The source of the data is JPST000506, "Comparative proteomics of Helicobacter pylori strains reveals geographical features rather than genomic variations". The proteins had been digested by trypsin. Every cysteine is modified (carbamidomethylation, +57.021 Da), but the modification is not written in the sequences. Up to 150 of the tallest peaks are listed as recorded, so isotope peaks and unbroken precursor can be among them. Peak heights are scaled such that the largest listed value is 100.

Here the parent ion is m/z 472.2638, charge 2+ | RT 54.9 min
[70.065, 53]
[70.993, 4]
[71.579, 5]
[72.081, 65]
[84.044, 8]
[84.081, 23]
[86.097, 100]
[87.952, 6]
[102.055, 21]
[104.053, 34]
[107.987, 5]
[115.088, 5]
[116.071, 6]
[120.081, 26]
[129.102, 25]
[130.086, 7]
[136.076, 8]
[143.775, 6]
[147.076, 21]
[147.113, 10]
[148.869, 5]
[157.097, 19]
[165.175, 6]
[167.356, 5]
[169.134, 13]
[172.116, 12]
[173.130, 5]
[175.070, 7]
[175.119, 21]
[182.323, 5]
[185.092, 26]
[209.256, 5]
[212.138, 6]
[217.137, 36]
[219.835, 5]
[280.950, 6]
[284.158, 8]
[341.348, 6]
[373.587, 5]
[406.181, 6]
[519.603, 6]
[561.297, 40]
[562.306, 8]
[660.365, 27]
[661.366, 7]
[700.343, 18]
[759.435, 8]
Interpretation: SPVVSGLER 45%; else SPVVSGIER 45%
Leucine and isoleucine cannot be told apart here.
Measured neutral mass: 942.513 Da
Explained peaks (top candidate): {"70.065": "Imm-P", "72.081": "Imm-V", "84.044": "Imm-E-H2O", "86.097": "Imm-L/I", "102.055": "Imm-E", "157.097": "a2+", "175.119": "y1+", "185.092": "b2+", "284.158": "b3+", "561.297": "y5+", "660.365": "y6+", "661.366": "y6+ isotope", "759.435": "y7+"}